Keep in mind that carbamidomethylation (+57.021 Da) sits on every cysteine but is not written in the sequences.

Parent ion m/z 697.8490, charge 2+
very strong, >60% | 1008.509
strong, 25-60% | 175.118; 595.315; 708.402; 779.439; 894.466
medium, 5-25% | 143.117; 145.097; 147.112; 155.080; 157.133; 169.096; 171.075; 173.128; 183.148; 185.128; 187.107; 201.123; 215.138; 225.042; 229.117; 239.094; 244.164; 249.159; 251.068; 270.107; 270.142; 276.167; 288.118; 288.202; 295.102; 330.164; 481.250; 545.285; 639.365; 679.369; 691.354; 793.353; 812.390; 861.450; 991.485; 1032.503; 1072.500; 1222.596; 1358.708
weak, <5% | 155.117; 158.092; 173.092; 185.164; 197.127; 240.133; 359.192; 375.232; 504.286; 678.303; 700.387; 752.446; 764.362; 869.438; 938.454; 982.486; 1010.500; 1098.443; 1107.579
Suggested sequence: ATDVNDALGYVTR
Probability: 99%
Elemental formula: C59H95N17O22 | Calculated monoisotopic mass: 1393.6838 Da | Error: -0.2 ppm | Matched intensity: 58% | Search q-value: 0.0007 | Protein: Collagen alpha-1(VI) chain (COL6A1, P12109) | Species: Homo sapiens | Neutral mass: 1393.683 Da | Order not fixed by the main ion series: A1-T2, G9-Y10
Labelled peaks: 175.118: y_1, 276.167: y_2, 375.232: y_3, 595.315: y_5, 708.402: y_6, 779.439: y_7, 894.466: y_8, 1008.509: y_9, 1107.579: y_10, 1222.596: y_11, 173.092: b_2, 288.118: b_3, 158.092: y_1-NH3, 991.485: y_9-NH3, 545.285: y_10-H2O++, 155.080: b_2-H2O, 270.107: b_3-H2O, 145.097: a_2, 157.133: AL-CO internal, 173.128: VT-CO internal, 185.128: AL internal, 201.123: VT internal

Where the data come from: The analysed material came from Homo sapiens. Sample details: material: laser-microdissected glomeruli (FFPE kidney biopsy); clinical group: dense deposit disease. Digestion was done with trypsin.